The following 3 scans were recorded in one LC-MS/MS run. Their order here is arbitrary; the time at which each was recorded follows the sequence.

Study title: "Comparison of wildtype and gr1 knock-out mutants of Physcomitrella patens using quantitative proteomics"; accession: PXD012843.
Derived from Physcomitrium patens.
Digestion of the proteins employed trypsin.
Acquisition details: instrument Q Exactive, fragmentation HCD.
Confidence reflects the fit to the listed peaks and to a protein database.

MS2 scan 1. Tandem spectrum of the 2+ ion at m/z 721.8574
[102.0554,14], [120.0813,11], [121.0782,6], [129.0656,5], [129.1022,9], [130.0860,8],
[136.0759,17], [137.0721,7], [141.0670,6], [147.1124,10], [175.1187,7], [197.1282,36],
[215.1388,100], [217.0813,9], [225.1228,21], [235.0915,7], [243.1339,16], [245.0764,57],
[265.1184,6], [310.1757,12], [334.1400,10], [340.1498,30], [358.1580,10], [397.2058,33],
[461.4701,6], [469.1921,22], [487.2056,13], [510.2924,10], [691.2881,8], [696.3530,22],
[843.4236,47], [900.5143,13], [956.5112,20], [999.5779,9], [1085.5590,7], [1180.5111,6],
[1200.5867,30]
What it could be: {"EIDEIFDAISYK": "secure, 99%"}
Assigned peaks:
- 215.1388: a2
- 245.0764: DE internal
- 843.4236: y7
- 397.2058: y3
- 340.1498: b3-H2O
- 1200.5867: y10
- 696.3530: y6
- 469.1921: b4-H2O
- 225.1228: b2-H2O
- 956.5112: y8
- 136.0759: immonium Y
- 243.1339: b2
- 102.0554: a1
- 487.2056: b4
- 310.1757: y2
- 120.0813: immonium F
- 147.1124: y1
- 334.1400: FDA internal
- 358.1580: b3
- 510.2924: y4
- 217.0813: DE-CO internal
- 129.1022: y1-H2O
- 130.0860: y1-NH3
- 1085.5590: y9
Eluted at 162.7 min

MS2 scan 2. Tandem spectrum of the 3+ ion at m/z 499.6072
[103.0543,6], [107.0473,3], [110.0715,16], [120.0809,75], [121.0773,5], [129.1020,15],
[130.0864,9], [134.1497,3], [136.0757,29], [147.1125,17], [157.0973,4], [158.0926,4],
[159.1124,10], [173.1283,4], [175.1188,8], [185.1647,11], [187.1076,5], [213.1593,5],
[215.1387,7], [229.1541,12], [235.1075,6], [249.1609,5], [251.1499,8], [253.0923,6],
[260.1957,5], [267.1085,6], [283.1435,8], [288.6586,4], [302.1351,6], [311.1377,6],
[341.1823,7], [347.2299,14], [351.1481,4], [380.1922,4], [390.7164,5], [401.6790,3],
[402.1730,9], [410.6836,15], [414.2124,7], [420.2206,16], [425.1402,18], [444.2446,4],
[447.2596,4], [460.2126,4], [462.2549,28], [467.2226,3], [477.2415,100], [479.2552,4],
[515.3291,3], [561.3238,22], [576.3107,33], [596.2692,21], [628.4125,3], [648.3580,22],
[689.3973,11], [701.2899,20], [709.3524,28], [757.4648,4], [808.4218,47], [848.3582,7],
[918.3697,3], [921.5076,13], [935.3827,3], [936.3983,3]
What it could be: {"TDIHEIVLVGGSTR": "secure, 99%"}
Assigned peaks:
- 477.2415: y5
- 808.4218: b7
- 576.3107: y6
- 709.3524: b6
- 596.2692: b5
- 110.0715: immonium H
- 420.2206: y4
- 921.5076: b8
- 689.3973: y7
- 175.1188: y1
- 288.6586: y6²⁺
- 158.0926: y1-NH3
- 460.2126: y5-NH3
- 380.1922: IHE internal
- 467.2226: b4
Apparently also in the isolation window: YLHDGDFSVDSLK, 3+, precursor 499.24. Ions: y1 147.1125, y2 260.1957, y3 347.2299, b3 414.2124, y4 462.2549, y5 561.3238, y6 648.3580, b6 701.2899, b7 848.3582
Eluted at 115.5 min

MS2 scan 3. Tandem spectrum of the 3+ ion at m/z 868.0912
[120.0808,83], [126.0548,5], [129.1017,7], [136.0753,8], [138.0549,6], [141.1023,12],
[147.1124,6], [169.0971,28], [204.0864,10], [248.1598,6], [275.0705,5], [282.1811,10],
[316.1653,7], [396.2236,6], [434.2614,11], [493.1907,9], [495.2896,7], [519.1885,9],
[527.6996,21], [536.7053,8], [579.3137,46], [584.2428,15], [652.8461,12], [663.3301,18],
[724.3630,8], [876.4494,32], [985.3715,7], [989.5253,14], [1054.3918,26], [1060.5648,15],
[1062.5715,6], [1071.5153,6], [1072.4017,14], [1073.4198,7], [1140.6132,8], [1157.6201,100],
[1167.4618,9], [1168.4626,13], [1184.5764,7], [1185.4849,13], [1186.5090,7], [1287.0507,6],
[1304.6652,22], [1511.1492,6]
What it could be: {"LYQM[+15.9949]M[+15.9949]DNGSLLFPAINVNDSVTK": "secure, 99%"}
Assigned peaks:
- 1157.6201: y11
- 120.0808: immonium F
- 579.3137: y11²⁺
- 876.4494: y8
- 169.0971: PA internal
- 1054.3918: b9-H2O
- 1304.6652: y12
- 663.3301: y6
- 1060.5648: y10
- 1072.4017: b9
- 989.5253: y9
- 1185.4849: b10
- 1168.4626: b10-NH3
- 652.8461: y12²⁺
- 141.1023: PA-CO internal
- 434.2614: y4
- 282.1811: PAI internal
- 1167.4618: b10-H2O
- 136.0753: immonium Y
- 985.3715: b8
- 495.2896: PAINV internal
- 129.1017: y1-H2O
- 316.1653: FPA internal
- 248.1598: y2
- 147.1124: y1
- 396.2236: PAIN internal
Eluted at 164.6 min